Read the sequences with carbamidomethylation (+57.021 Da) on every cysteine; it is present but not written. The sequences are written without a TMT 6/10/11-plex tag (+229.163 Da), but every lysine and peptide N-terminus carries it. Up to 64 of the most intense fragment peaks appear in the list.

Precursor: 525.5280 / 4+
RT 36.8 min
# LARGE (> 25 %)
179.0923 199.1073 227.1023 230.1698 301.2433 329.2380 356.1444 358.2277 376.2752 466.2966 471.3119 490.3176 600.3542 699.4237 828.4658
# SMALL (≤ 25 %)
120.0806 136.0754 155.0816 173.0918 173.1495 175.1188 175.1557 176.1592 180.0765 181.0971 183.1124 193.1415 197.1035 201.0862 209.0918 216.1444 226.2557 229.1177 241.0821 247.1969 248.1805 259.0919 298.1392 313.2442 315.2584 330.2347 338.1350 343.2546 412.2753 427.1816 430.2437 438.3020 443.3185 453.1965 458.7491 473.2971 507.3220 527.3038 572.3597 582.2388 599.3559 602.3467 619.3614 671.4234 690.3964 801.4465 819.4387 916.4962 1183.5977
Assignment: QLEVEPEEPEAENK
Posterior probability: 0.99
Elemental formula: C85[13C]8H149N19[15N]2O33; Calculated mass: 2098.0836 Da; Precursor error: -0.3 ppm; Share of listed intensity explained: 51%; Protein's organism: Homo sapiens; Precursor neutral mass: 2098.083 Da; Order not fixed by the main ion series: P6-E8
Explained peaks:
| m/z | ion |
|---|---|
| 230.1698 | whole tag |
| 298.1392 | internal PEA |
| 330.2347 | a1 |
| 338.1350 | internal EPE-H2O |
| 356.1444 | internal EPE |
| 358.2277 | b1 |
| 376.2752 | y1 |
| 427.1816 | internal EPEA |
| 443.3185 | a2 |
| 453.1965 | internal PEEP |
| 458.7491 | y6++ |
| 471.3119 | b2 |
| 490.3176 | y2 |
| 572.3597 | a3 |
| 582.2388 | internal PEEPE |
| 600.3542 | b3 |
| 619.3614 | y3 |
| 671.4234 | a4 |
| 690.3964 | y4 |
| 699.4237 | b4 |
| 819.4387 | y5 |
| 828.4658 | b5 |
| 916.4962 | y6 |
| 1183.5977 | b8 |

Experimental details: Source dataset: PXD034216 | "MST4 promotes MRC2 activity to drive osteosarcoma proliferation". The sample analysed here came from Homo sapiens. Recorded for this sample: strain: SaOS-2; material: osteosarcoma cells; tmt mix: MST4 overexpression and empty vector control, three replicates each. The proteins had been digested by trypsin. Fragmentation by HCD; spectra measured on Orbitrap Fusion.